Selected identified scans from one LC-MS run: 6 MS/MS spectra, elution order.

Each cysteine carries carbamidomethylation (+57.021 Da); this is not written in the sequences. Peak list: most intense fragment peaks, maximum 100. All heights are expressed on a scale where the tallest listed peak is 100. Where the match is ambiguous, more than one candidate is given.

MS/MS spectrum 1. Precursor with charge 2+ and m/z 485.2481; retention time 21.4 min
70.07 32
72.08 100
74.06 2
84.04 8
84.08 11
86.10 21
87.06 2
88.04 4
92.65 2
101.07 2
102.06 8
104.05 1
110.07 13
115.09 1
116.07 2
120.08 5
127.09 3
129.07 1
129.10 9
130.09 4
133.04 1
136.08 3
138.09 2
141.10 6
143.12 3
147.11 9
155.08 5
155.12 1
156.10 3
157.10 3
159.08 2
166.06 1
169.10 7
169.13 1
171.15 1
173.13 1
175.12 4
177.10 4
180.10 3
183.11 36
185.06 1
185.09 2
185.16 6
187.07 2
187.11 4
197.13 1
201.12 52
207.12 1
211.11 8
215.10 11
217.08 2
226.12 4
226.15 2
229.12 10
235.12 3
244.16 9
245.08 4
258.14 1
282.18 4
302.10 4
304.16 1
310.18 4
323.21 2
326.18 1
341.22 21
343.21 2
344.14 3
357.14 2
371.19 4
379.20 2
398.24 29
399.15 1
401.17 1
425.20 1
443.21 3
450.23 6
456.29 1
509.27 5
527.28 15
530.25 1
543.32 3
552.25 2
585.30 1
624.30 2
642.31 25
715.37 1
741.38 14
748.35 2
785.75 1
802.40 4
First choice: EVVDEGPPK (secure, 99%)
Order not shown by the fragments: E1-V2
Annotated peaks:
70.07 P immonium
72.08 V immonium
84.04 E-H2O immonium
84.08 K-NH3 immonium
88.04 D immonium
102.06 a1
127.09 internal GP-CO
129.10 y1-H2O
130.09 y1-NH3
147.11 y1
155.08 internal GP
159.08 internal EG-CO
187.07 internal EG
187.11 internal VD-CO
201.12 a2
211.11 b2-H2O
215.10 internal VD
217.08 internal DE-CO
226.15 y2-H2O
229.12 b2
244.16 y2
245.08 internal DE
302.10 internal DEG
310.18 b3-H2O
323.21 y3-H2O
341.22 y3
344.14 internal VDE
371.19 y7++
398.24 y4
399.15 internal DEGP
401.17 internal VDEG
425.20 b4-H2O
443.21 b4
509.27 y5-H2O
527.28 y5
624.30 y6-H2O
642.31 y6
741.38 y7
Likely also present: APSGDSLPAR (2+, m/z 485.75): b2 169.10, y1 175.12, y3 343.21, y4 456.29, y5 543.32, y7 715.37, y8 802.40

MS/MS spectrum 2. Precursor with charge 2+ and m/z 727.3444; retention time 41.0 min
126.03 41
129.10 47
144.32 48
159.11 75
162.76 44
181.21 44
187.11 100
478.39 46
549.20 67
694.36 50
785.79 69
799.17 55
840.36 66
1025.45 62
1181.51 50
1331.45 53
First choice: SVLENANSYEEAK (probable, 90%)
Order not shown by the fragments: S1-V2, L3-E4, N5-A6, N7-K13
Annotated peaks:
129.10 y1-H2O
159.11 a2
187.11 b2
840.36 y7
1025.45 y9

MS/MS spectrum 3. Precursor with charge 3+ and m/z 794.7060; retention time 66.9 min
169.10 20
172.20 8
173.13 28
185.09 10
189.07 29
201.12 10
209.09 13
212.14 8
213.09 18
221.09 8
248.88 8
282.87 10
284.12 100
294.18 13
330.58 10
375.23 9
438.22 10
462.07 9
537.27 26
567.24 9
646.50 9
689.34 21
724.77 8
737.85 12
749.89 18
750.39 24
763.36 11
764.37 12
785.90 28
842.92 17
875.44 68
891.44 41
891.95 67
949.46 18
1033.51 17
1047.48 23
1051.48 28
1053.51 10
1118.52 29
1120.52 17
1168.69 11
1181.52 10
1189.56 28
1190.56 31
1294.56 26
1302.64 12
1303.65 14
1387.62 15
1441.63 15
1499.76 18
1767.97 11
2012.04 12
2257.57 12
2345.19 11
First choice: GMEPADPDAPVLAAGDPERTNMK (probable, 90%)
Order not shown by the fragments: G1-M2, E3-D6, D8-A9, P10-V11, G15-D16, P17-K23
Annotated peaks:
189.07 b2
284.12 internal PAD
438.22 y7++
567.24 internal PADPDA
749.89 y14++
750.39 y14++ 13C
842.92 y16++
875.44 y7
891.44 y17++
891.95 y17++ 13C
1047.48 y9
1118.52 y10
1189.56 y11
1190.56 y11 13C
1302.64 y12
1303.65 y12 13C

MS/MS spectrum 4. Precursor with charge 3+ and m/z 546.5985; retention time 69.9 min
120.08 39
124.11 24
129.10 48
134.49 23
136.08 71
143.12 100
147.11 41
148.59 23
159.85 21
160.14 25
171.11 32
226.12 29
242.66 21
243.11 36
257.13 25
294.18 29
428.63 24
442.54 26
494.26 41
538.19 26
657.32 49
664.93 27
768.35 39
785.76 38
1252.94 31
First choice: AVNQLDDPQYAEFK (probable, 90%)
Order not shown by the fragments: A1-V2, N3-Q9, A11-E12
Annotated peaks:
120.08 F immonium
129.10 y1-H2O
136.08 Y immonium
143.12 a2
147.11 y1
171.11 b2
226.12 internal PQ
243.11 internal NQ
294.18 y2
494.26 y4
657.32 y5
768.35 y6-NH3

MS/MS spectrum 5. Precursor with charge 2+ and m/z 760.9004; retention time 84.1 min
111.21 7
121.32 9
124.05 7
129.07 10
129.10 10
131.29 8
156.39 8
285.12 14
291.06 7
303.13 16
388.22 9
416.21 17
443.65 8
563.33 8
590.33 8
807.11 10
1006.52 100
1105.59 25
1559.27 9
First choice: SSQIVPEYTVELR (probable, 90%)
Order not shown by the fragments: S1-Q3, P6-R13
Annotated peaks:
285.12 b3-H2O
303.13 b3
388.22 a4
416.21 b4
1006.52 y8
1105.59 y9

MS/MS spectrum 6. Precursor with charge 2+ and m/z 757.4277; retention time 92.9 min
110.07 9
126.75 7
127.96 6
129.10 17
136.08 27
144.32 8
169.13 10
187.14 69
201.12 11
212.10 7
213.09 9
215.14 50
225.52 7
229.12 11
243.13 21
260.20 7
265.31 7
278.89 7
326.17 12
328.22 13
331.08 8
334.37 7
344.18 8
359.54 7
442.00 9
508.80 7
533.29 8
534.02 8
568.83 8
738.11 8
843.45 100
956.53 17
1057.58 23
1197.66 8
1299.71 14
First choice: TILETLPNVGETVK (probable, 90%)
Order not shown by the fragments: T1-I2, P7-V9, G10-K14
Annotated peaks:
129.10 y1-H2O
187.14 a2
201.12 internal TV
212.10 internal PN
215.14 b2
243.13 internal LE
326.17 internal LET-H2O
328.22 b3
344.18 internal LET
533.29 y5
843.45 y8
956.53 y9
1057.58 y10
1299.71 y12

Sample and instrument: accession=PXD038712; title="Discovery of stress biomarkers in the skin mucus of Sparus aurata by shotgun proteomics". In terms of species, the sample is from Sparus aurata. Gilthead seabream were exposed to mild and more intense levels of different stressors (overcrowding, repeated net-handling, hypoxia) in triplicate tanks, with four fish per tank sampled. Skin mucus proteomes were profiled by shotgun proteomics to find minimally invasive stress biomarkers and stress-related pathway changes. Sample conditions: material: skin mucus; treatment: hypoxia. The digest was prepared with trypsin. The mass spectrometer used for acquisition was Q Exactive.